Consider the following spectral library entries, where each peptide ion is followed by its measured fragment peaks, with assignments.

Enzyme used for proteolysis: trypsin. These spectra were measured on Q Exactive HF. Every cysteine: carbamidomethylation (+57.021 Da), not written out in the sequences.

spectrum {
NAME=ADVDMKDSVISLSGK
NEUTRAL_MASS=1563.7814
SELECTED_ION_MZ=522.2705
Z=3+
M/Z	relative abundance	Annotation
129.103	100	y1-H2O
491.284	95	y5
291.167	80	y3
141.066	62
604.369	60	y6
187.072	57	b2
159.077	46	a2
204.135	41	y2
514.226	31
905.498	28	y9
404.252	27	y4
187.108	24	y2-NH3
147.113	24	y1
201.124	23	IS internal
215.104	20	DV internal
478.234	19
517.300	18	y10++
173.129	17	IS-CO internal
640.335	17	y12++
862.365	17	b8
689.869	17	y13++
582.821	16	y11++
844.351	12	b8-H2O
790.478	11	y8
130.087	11	y1-NH3
330.131	11	DVD internal
260.143	11	MK internal
115.087	10
961.433	9	b9
1033.594	9	y10
186.125	9	y2-H2O
219.081	9
401.166	9	b4
676.297	8
532.212	8	b5
159.113	8
273.156	8	y3-H2O
775.350	8
442.714	8
375.170	8	DMK internal
}
Match confidence: 0.99